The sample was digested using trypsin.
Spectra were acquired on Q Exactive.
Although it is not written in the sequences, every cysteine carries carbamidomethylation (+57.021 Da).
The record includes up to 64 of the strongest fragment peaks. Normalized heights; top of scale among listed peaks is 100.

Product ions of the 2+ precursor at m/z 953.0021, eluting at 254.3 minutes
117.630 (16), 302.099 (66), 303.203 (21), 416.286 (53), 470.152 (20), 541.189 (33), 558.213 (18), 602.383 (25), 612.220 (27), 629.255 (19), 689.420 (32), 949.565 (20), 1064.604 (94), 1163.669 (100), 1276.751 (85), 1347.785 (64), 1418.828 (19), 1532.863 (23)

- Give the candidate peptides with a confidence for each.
  DGEANAALVDFISSVLGVK (0.99)

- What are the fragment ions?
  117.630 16 ?
302.099 66 b3
303.203 21 y3
416.286 53 y4
470.152 20 b5-NH3
541.189 33 b6-NH3
558.213 18 b6
602.383 25 y6
612.220 27 b7-NH3
629.255 19 b7
689.420 32 y7
949.565 20 y9
1064.604 94 y10
1163.669 100 y11
1276.751 85 y12
1347.785 64 y13
1418.828 19 y14
1532.863 23 y15

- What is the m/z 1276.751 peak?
  That's y12 at m/z 1276.751, in other words the last 12 residues (LVDFISSVLGVK), charge 1+.

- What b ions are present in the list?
  b3, b6 and b7.